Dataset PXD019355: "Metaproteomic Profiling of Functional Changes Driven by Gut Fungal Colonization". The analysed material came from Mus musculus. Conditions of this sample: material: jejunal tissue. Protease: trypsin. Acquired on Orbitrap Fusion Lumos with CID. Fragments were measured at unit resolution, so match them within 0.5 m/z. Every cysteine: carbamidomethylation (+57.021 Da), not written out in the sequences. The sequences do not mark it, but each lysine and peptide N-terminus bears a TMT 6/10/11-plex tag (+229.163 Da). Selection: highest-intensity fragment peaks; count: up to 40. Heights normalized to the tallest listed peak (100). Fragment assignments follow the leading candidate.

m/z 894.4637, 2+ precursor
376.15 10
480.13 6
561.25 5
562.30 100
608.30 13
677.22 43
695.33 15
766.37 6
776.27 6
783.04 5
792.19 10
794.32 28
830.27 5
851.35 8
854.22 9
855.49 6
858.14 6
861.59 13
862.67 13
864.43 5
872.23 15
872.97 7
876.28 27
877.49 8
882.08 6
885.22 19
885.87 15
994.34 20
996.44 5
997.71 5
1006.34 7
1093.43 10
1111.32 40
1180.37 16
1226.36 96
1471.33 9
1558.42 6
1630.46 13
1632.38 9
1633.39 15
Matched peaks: 376.15 y1, 562.30 y2, 677.22 y3, 792.19 y4, 994.34 y6, 1093.43 y7, 1180.37 y8, 1471.33 y10, 480.13 b2, 608.30 b3, 695.33 b4, 794.32 b5, 996.44 b7, 1111.32 b8, 1226.36 b9, 876.28 y5-17, 776.27 b5-18, 766.37 a5, 885.22 parent-18^2+
Sequences that fit:
1) SYQSVTTDDWK (confidence 0.99)
Mods: only the fixed ones
Calculated monoisotopic mass: 1786.9143 Da
Mass error: -0.8 ppm
Bond coverage: 9 of 10
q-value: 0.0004
Stretches of unproven order: none